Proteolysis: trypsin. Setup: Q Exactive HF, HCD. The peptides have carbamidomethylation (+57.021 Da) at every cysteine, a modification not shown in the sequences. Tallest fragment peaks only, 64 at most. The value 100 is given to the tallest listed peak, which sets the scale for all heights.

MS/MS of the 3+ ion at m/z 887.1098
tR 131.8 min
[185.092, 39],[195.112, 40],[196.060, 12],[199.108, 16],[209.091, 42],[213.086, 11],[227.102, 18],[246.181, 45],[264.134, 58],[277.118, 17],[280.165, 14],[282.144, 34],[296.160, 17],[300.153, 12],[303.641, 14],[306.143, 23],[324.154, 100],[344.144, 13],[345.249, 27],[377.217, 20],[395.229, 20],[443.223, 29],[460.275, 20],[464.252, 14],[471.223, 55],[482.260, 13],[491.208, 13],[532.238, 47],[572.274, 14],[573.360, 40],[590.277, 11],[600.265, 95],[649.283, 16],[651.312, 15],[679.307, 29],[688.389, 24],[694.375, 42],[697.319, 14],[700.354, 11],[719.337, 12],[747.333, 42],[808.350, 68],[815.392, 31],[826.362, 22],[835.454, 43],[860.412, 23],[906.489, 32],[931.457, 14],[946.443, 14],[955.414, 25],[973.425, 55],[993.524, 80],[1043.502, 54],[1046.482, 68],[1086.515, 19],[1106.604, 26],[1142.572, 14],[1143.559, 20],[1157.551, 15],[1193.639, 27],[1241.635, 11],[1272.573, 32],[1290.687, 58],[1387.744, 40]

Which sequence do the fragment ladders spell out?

Precursor m/z 887.1098, charge 3+, neutral mass 2658.308 Da.

Beginning at water plus a proton (19.018), read the y ions from the C-terminus:
y2 246.181: +227.163 = a gap consistent with K + V
y3 345.249: +99.068 = V
y4 460.275: +115.026 = D
y5 573.360: +113.085 = L/I
y6 688.389: +115.029 = D
y7 835.454: +147.065 = F
y8 906.489: +71.035 = A
y9 993.524: +87.035 = S
y10 1106.604: +113.080 = L/I
y11 1193.639: +87.035 = S
y12 1290.687: +97.048 = P
y13 1387.744: +97.057 = P
From the last y ion to the whole peptide (MH+): 1271.57 = an unresolved gap

Start at 1.007 (a proton) and follow the b series from the N-terminus:
b2 227.102: +226.095 = a gap consistent with E + P
b3 324.154: +97.052 = P
b 697.319: +373.165 = an unresolved gap
b 826.362: +129.043 = E
b 973.425: +147.063 = F
b 1086.515: +113.090 = L/I
b 1157.551: +71.036 = A
b 1272.573: +115.022 = D

So far the sequence reads <gap 226.095>P<gap 373.165>EFLADPPSLSAFDLDV<gap 227.163>, with masses in place of the unread parts. Leu and Ile weigh the same, so both are written L.

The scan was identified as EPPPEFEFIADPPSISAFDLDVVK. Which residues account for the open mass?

EP accounts for the 226.095 gap (calc. 226.095).
PEF accounts for the 373.165 gap (calc. 373.164).
VK accounts for the 227.163 gap (calc. 227.163).
Whole peptide: calculated 2658.311 Da, measured 2658.308.

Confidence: 99%
Identified fragments: 185.092 (internal-PS), 195.112 (internal-PP), 199.108 (a2+), 209.091 (b2-H2O+), 213.086 (internal-DP), 227.102 (b2+), 246.181 (y2+), 264.134 (internal-PPS-H2O), 277.118 (internal-EF), 282.144 (internal-PPS), 296.160 (a3+), 300.153 (internal-IAD), 306.143 (b3-H2O+), 324.154 (b3+), 344.144 (internal-DLD), 345.249 (y3+), 395.229 (internal-PPSI), 460.275 (y4+), 471.223 (internal-PPEF), 482.260 (internal-PPSIS), 532.238 (b5-H2O+), 573.360 (y5+), 600.265 (internal-PPEFE), 679.307 (b6-H2O+), 688.389 (y6+), 694.375 (y13++), 697.319 (b6+), 747.333 (internal-PPEFEF), 808.350 (b7-H2O+), 826.362 (b7+), 835.454 (y7+), 906.489 (y8+), 955.414 (b8-H2O+), 973.425 (b8+), 993.524 (y9+), 1086.515 (b9+), 1106.604 (y10+), 1157.551 (b10+), 1193.639 (y11+), 1272.573 (b11+), 1290.687 (y12+), 1387.744 (y13+)